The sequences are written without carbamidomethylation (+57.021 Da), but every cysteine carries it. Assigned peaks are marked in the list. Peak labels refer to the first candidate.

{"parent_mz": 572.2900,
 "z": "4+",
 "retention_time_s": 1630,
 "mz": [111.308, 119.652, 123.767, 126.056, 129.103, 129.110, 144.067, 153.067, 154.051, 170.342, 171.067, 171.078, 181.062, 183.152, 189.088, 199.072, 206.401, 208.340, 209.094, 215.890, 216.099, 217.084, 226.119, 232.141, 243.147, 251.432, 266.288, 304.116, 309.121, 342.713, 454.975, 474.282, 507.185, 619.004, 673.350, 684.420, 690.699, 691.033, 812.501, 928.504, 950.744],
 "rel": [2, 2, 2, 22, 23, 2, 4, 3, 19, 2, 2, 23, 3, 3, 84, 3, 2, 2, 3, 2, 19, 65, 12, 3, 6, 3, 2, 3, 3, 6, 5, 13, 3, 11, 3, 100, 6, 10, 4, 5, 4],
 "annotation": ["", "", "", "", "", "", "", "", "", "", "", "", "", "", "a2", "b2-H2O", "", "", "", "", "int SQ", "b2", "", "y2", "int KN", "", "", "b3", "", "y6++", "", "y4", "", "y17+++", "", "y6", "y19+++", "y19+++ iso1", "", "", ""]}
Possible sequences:
1) SESQGNATKNDDLNKPINKGR | 0.90
Modified residues: none
Calculated mass: 2285.1360 Da
Precursor mass error: -2.2 ppm
Share of listed intensity explained: 67%
Residues the ladder does not order: S1-E2, G5-K15, P16-I17, N18-K19, G20-R21

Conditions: In terms of species, the sample is from Homo sapiens. Digestion: trypsin. The peptide ions were fragmented by HCD.